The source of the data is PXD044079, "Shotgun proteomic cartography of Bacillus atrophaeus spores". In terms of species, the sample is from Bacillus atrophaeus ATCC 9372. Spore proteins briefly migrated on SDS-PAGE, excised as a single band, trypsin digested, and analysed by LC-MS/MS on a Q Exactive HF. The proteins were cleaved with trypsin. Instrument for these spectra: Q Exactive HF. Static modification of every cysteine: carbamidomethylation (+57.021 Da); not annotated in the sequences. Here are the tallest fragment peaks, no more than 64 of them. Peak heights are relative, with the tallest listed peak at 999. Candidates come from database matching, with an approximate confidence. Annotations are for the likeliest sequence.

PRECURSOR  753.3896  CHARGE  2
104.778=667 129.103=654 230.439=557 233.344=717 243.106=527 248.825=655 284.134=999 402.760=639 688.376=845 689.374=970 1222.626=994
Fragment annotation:
- 284.13: y2
- 1222.63: b11
Putative peptide: KIESEQSALHVHQ [0.60]